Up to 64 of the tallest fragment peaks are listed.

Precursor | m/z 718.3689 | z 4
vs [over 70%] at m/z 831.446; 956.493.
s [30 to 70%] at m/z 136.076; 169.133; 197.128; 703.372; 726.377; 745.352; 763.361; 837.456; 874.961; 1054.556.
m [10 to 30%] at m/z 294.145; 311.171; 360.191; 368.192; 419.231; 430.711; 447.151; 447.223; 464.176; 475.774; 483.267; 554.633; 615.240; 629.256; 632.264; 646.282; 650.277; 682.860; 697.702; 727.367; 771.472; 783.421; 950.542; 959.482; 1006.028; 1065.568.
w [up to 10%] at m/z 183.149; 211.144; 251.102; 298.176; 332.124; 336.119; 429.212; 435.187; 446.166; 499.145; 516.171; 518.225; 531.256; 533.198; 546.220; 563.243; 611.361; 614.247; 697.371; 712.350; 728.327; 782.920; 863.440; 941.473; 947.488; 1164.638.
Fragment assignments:
| m/z | ion |
|---|---|
| 136.076 | Imm-Y |
| 169.133 | int PV-CO |
| 183.149 | int IP-CO |
| 197.128 | int PV |
| 211.144 | int IP |
| 251.102 | int YS |
| 298.176 | int SIP |
| 332.124 | b3-NH3 |
| 336.119 | int GYD |
| 360.191 | int PVY |
| 419.231 | y8++ |
| 435.187 | int GYDV |
| 446.166 | b4-H2O |
| 447.151 | b4-NH3 |
| 447.223 | int PVYS |
| 464.176 | b4 |
| 475.774 | y9++ |
| 483.267 | y5 |
| 546.220 | b5-NH3 |
| 554.633 | y16+++ |
| 563.243 | b5 |
| 611.361 | y6 |
| 632.264 | b6-H2O |
| 650.277 | b6 |
| 682.860 | y13++ |
| 703.372 | y20+++ |
| 726.377 | y14++ |
| 745.352 | b7-H2O |
| 763.361 | b7 |
| 782.920 | y15++ |
| 783.421 | y15++ 13C |
| 831.446 | y16++ |
| 837.456 | y8 |
| 874.961 | y17++ |
| 941.473 | b9-H2O |
| 947.488 | y18-H2O++ |
| 950.542 | y9 |
| 956.493 | y18++ |
| 959.482 | b9 |
| 1006.028 | y19++ |
| 1054.556 | y20++ |
| 1065.568 | y10 |
| 1164.638 | y11 |
Suggested sequence: QGYDVSIPVYSPLSAEVDLPEKGPGPR - 99%
Chemical formula: C129H200N32O42; Theoretical neutral mass: 2869.4498 Da; Mass error: -1.1 ppm; Bonds covered: 17 of 26; Protein's organism: Homo sapiens; Order taken from the database: Q1-D4, A15-E16, P20-E21, G23-R27

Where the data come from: The sample was taken from Homo sapiens. The peptides come from proteins digested with trypsin. The spectra were recorded with HCD fragmentation.